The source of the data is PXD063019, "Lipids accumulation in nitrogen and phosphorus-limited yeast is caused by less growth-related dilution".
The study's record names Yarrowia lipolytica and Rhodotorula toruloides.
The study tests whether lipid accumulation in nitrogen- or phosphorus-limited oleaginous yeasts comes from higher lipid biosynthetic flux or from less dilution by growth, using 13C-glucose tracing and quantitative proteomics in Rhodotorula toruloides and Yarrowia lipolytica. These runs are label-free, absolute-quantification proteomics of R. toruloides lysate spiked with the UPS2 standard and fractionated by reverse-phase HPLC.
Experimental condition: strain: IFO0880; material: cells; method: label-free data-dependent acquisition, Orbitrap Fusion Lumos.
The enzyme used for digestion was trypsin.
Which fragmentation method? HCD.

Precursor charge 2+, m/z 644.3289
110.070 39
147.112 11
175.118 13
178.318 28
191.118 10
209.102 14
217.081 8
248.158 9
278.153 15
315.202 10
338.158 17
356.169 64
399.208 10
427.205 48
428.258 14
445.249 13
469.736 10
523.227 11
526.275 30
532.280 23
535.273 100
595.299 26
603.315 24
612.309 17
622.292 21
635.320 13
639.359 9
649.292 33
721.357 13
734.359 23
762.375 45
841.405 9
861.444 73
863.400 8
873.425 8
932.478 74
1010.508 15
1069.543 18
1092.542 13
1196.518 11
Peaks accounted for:
- 147.11: y1 +K
- 278.15: y2 +M
- 649.29: y6
- 762.38: y7 +L
- 861.44: y8 +V
- 932.48: y9 +A
- 1069.54: y10 +H
- 535.27: y10++
- 356.17: b3 +AFH
- 427.21: b4 +A
- 526.28: b5 +V
- 639.36: b6 +L
- 1010.51: b10
- 338.16: b3-H2O
- 191.12: a2
- 635.32: precursor-H2O++
- 209.10: HA internal
- 110.07: imm H
Peptide matches:
1. AFHAVLGGQEMK: 99%
Mods: none
Mass error: -0.7 ppm
Bond coverage: 7 of 11
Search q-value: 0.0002
Precursor neutral mass: 1286.643 Da